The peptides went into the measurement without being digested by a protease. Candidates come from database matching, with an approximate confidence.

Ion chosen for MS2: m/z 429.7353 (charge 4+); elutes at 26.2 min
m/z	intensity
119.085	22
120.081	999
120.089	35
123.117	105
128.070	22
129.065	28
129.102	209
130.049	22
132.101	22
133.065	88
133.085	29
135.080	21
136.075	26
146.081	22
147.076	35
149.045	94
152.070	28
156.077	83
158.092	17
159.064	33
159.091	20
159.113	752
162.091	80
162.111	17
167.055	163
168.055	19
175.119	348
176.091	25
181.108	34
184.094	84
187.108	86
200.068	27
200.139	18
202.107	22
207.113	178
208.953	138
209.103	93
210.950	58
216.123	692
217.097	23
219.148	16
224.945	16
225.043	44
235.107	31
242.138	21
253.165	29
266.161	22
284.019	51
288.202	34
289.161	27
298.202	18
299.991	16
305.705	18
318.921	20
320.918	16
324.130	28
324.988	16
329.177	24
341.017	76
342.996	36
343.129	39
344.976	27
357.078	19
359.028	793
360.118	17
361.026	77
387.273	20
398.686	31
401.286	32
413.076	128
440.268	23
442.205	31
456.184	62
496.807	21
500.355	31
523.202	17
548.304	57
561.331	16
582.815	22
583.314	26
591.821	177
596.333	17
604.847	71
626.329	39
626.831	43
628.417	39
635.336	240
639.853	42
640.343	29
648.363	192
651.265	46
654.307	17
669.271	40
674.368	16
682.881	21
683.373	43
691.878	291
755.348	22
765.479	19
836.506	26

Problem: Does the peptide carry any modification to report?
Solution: No modification to report.

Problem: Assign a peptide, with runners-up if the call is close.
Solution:
1) SVFSSSERAHQVLRI, 99%

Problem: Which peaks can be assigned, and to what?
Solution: imm. F (120.081) | a2 (159.113) | y12 2+ (691.878) | y11 2+ (648.363) | b2 (187.108) | y10 2+ (604.847) | y12-NH3 2+ (683.373) | y11-NH3 2+ (639.853) | y5 (628.417) | y2 (288.202) | y3 (401.286) | y4 (500.355) | y7 (836.506) | y1 (132.101) | y8 2+ (496.807) | y6 (765.479) | y10-NH3 2+ (596.333) | y9 2+ (561.331)

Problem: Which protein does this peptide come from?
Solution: Vitamin K-dependent protein C (PROC, P04070), residues 25 to 39.